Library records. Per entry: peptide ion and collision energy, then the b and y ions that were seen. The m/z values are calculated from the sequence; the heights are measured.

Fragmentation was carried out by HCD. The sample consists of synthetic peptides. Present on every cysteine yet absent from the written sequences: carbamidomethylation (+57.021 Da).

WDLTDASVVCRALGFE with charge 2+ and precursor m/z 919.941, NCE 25
148.060 24 y1
295.129 39 y2
302.114 48 b2
352.150 25 y3
415.198 21 b3
465.234 17 y4
516.245 21 b4
631.272 19 b5
687.827 18 b12²⁺
692.373 20 y6
702.309 15 b6
744.369 17 b13²⁺
769.388 15 y14²⁺
772.880 20 b14²⁺
846.414 34 b15²⁺
852.403 57 y7
888.410 16 b8
951.472 100 y8
1050.540 39 y9
1137.572 74 y10
1208.609 33 y11
1323.636 44 y12
1374.647 19 b12
1424.684 23 y13
1487.731 35 b13
1544.753 12 b14

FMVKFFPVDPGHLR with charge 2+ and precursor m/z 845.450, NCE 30
175.119 7 y1
279.116 19 b2
288.203 2 y2
378.185 5 b3
506.280 3 b4
519.280 1 y9²⁺
579.336 100 y5
653.348 17 b5
656.862 8 y11²⁺
694.363 2 y6
706.396 4 y12²⁺
793.432 2 y7
800.416 14 b6
890.484 39 y8
1037.553 22 y9
1111.564 9 b9
1184.621 23 y10
1312.716 7 y11

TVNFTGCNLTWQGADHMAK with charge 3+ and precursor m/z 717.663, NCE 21
201.123 32 b2
315.166 10 b3
462.235 5 b4
522.240 2 y9²⁺
563.282 2 b5
686.327 2 y12²⁺
729.335 4 y7
766.343 2 y13²⁺
794.853 18 y14²⁺
845.377 34 y15²⁺
857.393 3 y8
918.911 20 y16²⁺
967.420 9 b17²⁺
975.933 100 y17²⁺
1043.473 3 y9
1144.520 2 y10

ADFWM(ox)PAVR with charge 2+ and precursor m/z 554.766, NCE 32
175.119 10 y1
187.071 8 b2
274.187 2 y2
295.160 2 y5²⁺
345.224 2 y3
388.200 8 y6²⁺
442.277 100 y4
461.734 3 y7²⁺
520.219 5 b4
589.313 42 y5
667.254 2 b5
775.392 19 y6
922.460 4 y7

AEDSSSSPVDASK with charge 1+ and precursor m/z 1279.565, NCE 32
305.182 7 y3
420.209 14 y4
490.178 2 b5
577.210 3 b6
616.330 100 y6
664.242 11 b7
703.362 26 y7
761.295 2 b8
790.394 15 y8
860.363 8 b9
877.426 12 y9
964.458 37 y10
975.390 30 b10
1046.427 14 b11
1079.485 18 y11
1133.459 9 b12

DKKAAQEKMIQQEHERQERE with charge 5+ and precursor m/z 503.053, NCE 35
148.060 35 y1
244.129 10 b2
304.162 8 y2
321.682 2 b6²⁺
328.493 10 y7³⁺
359.186 14 y5²⁺
372.224 4 b3
381.878 3 b10³⁺
386.203 4 b7²⁺
423.707 15 y6²⁺
424.564 3 b11³⁺
433.204 5 y3
443.261 4 b4
450.251 14 b8²⁺
467.250 12 b12³⁺
492.236 94 y7²⁺
494.575 6 y11³⁺
510.264 48 b13³⁺
515.771 10 b9²⁺
538.255 13 y12³⁺
556.758 53 y8²⁺
572.313 8 b10²⁺
580.953 11 y13³⁺
620.787 100 y9²⁺
623.967 6 y14³⁺
636.342 8 b11²⁺
684.816 49 y10²⁺
690.332 18 y16³⁺
714.012 14 y17³⁺
717.364 7 y5
741.358 34 y11²⁺
771.400 5 b7
806.878 19 y12²⁺
870.926 4 y13²⁺

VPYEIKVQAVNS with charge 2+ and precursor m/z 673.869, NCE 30
197.128 55 b2
220.093 82 y2
319.161 9 y3
489.234 27 b4
514.792 55 b9²⁺
564.327 18 b10²⁺
602.318 27 b5
621.348 18 b11²⁺
624.335 100 y11²⁺
730.413 18 b6
745.420 18 y7
829.482 18 b7
858.504 27 y8
957.540 9 b8
987.547 27 y9
1028.578 45 b9
1127.646 27 b10
1150.610 45 y10

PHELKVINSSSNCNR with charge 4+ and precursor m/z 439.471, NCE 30
175.119 32 y1
225.100 17 y3²⁺
235.119 64 b2
282.121 3 y4²⁺
289.162 47 y2
311.184 3 b8³⁺
364.162 19 b3
409.250 13 b7²⁺
449.193 100 y3
466.272 13 b8²⁺
477.246 23 b4
509.788 8 b9²⁺
553.304 5 b10²⁺
563.235 52 y4
605.341 11 b5
650.267 52 y5
704.409 10 b6
737.299 3 y6
817.493 3 b7

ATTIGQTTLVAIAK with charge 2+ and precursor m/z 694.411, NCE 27
147.113 6 y1
173.092 7 b2
218.150 21 y2
274.140 20 b3
331.234 8 y3
387.224 8 b4
402.271 20 y4
444.245 4 b5
472.792 2 y9²⁺
501.340 8 y5
557.845 6 y11²⁺
572.304 3 b6
608.369 8 y12²⁺
614.424 6 y6
658.893 2 y13²⁺
673.352 2 b7
715.471 15 y7
816.519 29 y8
944.578 19 y9
986.552 1 b10
1001.599 100 y10
1057.589 9 b11
1114.683 14 y11
1170.673 2 b12
1215.731 6 y12

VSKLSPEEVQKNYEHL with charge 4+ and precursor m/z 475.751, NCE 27
132.102 26 y1
187.108 7 b2
258.163 3 b5²⁺
269.161 19 y2
306.689 3 b6²⁺
315.203 1 b3
371.211 5 b7²⁺
398.203 4 y3
402.206 4 y6²⁺
428.287 1 b4
435.732 3 b8²⁺
462.561 26 y11³⁺
466.235 4 y7²⁺
515.319 13 b5
515.769 15 y8²⁺
561.267 6 y4
571.965 12 y14³⁺
580.291 24 y9²⁺
600.976 100 y15³⁺
612.372 5 b6
613.343 4 b11²⁺
644.812 11 y10²⁺
675.310 14 y5
693.338 35 y11²⁺
736.854 26 y12²⁺
741.414 4 b7
793.396 33 y13²⁺
803.405 7 y6
870.457 3 b8
931.463 3 y7
1030.532 2 y8

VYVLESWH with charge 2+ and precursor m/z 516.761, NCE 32
156.077 70 y1
263.139 100 b2
342.156 28 y2
362.207 17 b3
385.695 2 y6²⁺
429.188 33 y3
558.231 33 y4
671.315 71 y5
770.383 79 y6
933.446 20 y7